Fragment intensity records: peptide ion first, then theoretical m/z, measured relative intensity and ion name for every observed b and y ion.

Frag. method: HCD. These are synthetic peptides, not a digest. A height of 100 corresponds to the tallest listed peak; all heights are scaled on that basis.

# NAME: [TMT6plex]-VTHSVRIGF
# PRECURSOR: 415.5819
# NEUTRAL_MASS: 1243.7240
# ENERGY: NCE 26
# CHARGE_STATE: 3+
# m/z (Th)  rel. int.  Annotation
166.086  6  y1
223.108  3  y2
284.176  22  b3^2
327.692  10  b4^2
329.239  9  b1
336.192  1  y3
408.230  8  y7^2
430.286  49  b2
455.277  5  b6^2
458.754  2  y8^2
492.293  11  y4
511.819  1  b7^2
540.330  9  b8^2
567.345  5  b3
591.361  27  y5
678.393  100  y6
815.452  2  y7

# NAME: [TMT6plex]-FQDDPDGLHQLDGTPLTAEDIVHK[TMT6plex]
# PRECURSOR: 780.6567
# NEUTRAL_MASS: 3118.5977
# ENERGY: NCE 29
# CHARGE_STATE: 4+
# m/z (Th)  rel. int.  Annotation
257.171  54  y2^2
306.705  22  y3^2
363.247  11  y4^2
376.276  76  y1
377.239  5  b1
420.761  11  y5^2
485.282  5  y6^2
505.297  5  b2
513.335  100  y2
520.801  3  y7^2
571.324  11  y8^2
612.403  57  y3
620.324  24  b3
627.801  19  b9^2
668.363  14  y16^3
676.393  38  y10^2
691.831  32  b10^2
725.065  8  y18^3
726.917  3  y11^2
735.351  92  b4
748.373  16  b11^2
755.427  14  y12^2
763.408  3  y19^3
795.759  22  y20^3
805.886  19  b12^2
812.941  16  y13^2
834.101  5  y21^3
834.397  8  b13^2
840.514  22  y5
869.483  24  y14^2
884.921  49  b14^2
933.512  8  y15^2
947.431  35  b6
969.557  16  y6
989.989  16  b16^2
1002.042  5  y16^2
1004.452  22  b7
1040.594  14  y7
1076.031  5  b18^2
1117.536  49  b8
1141.641  14  y8
1198.066  22  b20^2
1254.595  11  b9
1351.778  11  y10

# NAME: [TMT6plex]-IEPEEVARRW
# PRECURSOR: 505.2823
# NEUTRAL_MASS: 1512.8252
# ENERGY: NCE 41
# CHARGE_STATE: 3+
# m/z (Th)  rel. int.  Annotation
205.097  2  y1
294.672  1  y4^2
343.254  36  b1
344.206  8  y5^2
361.198  6  y2
408.727  9  y6^2
472.297  100  b2
521.775  17  y8^2
569.350  7  b3
588.336  4  y4
687.405  1  y5
698.392  22  b4
816.448  1  y6
827.435  11  b5
926.503  2  b6
1042.543  3  y8

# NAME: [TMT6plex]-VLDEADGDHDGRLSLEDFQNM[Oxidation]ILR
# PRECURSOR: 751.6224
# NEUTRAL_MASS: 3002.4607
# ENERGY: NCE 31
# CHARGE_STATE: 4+
# m/z (Th)  rel. int.  Annotation
175.119  27  y1
288.203  13  y2
329.239  7  b1
401.287  7  y3
548.323  7  y4
557.350  33  b3
570.615  7  b14^3
591.285  13  y9^2
608.309  7  y15^3
648.799  13  b10^2
651.323  40  b16^3
653.995  27  y16^3
662.365  33  y5
686.392  47  b4
689.666  100  b17^3
711.344  47  y18^3
738.689  27  b18^3
749.687  7  y19^3
757.429  13  b5
773.366  20  y20^3
781.375  33  b19^3
790.424  20  y6
816.380  7  y21^3
819.389  20  b20^3
854.446  20  y14^2
855.418  13  b14^2
868.401  13  b21^3
872.456  73  b6
911.959  33  y15^2
937.492  27  y7
976.482  13  b16^2
980.489  20  y16^2
1033.995  33  b17^2
1044.505  33  b8
1052.519  13  y8
1066.513  13  y18^2
1107.529  20  b18^2
1124.027  13  y19^2
1171.559  7  b19^2
1181.562  7  y9

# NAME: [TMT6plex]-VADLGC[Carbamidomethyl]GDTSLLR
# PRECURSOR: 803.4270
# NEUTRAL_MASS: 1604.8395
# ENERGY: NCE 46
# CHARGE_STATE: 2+
# m/z (Th)  rel. int.  Annotation
175.119  77  y1
288.203  10  y2
329.239  41  b1
400.276  20  b2
401.287  8  y3
488.319  9  y4
515.303  100  b3
589.367  47  y5
628.387  21  b4
685.408  25  b5
704.394  2  y6
761.415  3  y7
845.439  6  b6
902.460  4  b7
921.446  1  y8
978.467  4  y9
1017.487  13  b8
1091.551  13  y10
1118.535  2  b9
1206.578  2  y11
1277.615  2  y12

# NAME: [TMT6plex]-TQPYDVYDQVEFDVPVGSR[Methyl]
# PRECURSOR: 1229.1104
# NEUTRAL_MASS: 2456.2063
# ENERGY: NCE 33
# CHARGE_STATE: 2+
# m/z (Th)  rel. int.  Annotation
189.135  12  y1
276.167  2  y2
331.218  22  b1
333.188  4  y3
459.276  66  b2
529.309  35  y5
556.329  2  b3
628.378  100  y6
719.393  11  b4
743.405  6  y7
834.419  59  b5
890.473  13  y8
933.488  22  b6
999.976  4  y17^2
1019.516  11  y9
1096.551  12  b7
1118.584  4  y10
1211.578  37  b8
1246.643  30  y11
1339.637  9  b9
1361.670  11  y12
1438.705  9  b10
1524.733  13  y13
1567.748  7  b11
1623.801  22  y14
1714.816  2  b12
1738.828  4  y15
1829.843  21  b13
1928.911  6  b14
1998.944  16  y17